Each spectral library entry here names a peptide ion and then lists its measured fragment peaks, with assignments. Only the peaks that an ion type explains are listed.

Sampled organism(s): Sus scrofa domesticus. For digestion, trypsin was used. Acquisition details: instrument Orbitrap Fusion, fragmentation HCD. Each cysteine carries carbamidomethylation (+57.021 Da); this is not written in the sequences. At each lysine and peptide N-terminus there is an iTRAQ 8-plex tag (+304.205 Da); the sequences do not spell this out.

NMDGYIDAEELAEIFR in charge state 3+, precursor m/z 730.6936
136.076 100 imm. Y
175.119 60 y1
305.163 17 y2-NH3
322.188 17 y2
419.250 44 b1
435.272 19 y3
550.294 15 b2
564.315 22 y4
635.348 48 y5
665.315 37 b3
722.336 68 b4
748.435 30 y6
857.411 29 a5
877.479 27 y7
885.400 61 b5
1006.521 18 y8
1113.509 19 b7
1192.584 22 y10
Chance of being right: 99%

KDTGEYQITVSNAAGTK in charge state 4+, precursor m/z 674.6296
136.076 32 imm. Y
369.256 16 b1++
426.769 18 b2++
451.314 100 y1
570.324 62 b5++
609.383 37 y3
651.856 36 b6++
680.422 22 y4
715.887 94 b7++
772.430 18 b8++
813.948 38 b9-H2O++
Chance of being right: 99%

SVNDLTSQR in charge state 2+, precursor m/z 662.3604
158.093 4 y1-NH3
175.119 33 y1
216.098 6 internal SQ
286.151 8 y2-NH3
303.176 5 y2
373.184 6 y3-NH3
390.208 5 y3
392.240 21 b1
463.315 4 a2
474.227 5 y4-NH3
491.256 6 y4
491.313 5 b2
586.334 6 y5-H2O
587.323 8 y5-NH3
604.342 100 y5
653.353 6 precursor-H2O++
653.853 8 precursor-NH3++
701.354 6 y6-H2O
702.355 9 y6-NH3
703.345 4 b4-NH3
719.370 19 y6
720.378 29 b4
816.387 5 y7-NH3
833.417 16 y7
932.481 10 y8
Chance of being right: 99%

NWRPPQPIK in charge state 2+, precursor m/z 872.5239
323.172 20 internal PPQ
419.251 70 b1
451.313 100 y1
542.301 23 b6++
577.336 22 a2
590.829 18 b7++
605.332 25 b2
647.371 17 b8++
661.452 54 y3
733.436 16 a3
744.405 61 b3-NH3
761.431 88 b3
863.532 11 precursor-H2O++
864.013 31 precursor-NH3++
886.568 11 y5
983.615 72 y6
1055.600 34 a6
1066.567 18 b6-NH3
1083.596 33 b6
1265.740 54 a8
1293.732 24 b8
1325.804 16 y8
Chance of being right: 99%

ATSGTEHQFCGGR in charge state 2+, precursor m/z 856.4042
110.072 15 imm. H
175.121 17 y1
289.166 13 y3
348.253 15 a1
376.245 100 b1
449.196 16 y4
459.283 9 b2-H2O
477.295 16 b2
494.756 9 b7++
558.784 11 b8++
596.262 28 y5
707.301 13 y6-NH3
724.328 23 y6
847.405 21 precursor-H2O++
851.429 31 b6
861.375 50 y7
988.507 13 b7
990.434 13 y8
1091.478 11 y9
1148.487 25 y10
1235.528 39 y11
1336.570 62 y12
Chance of being right: 99%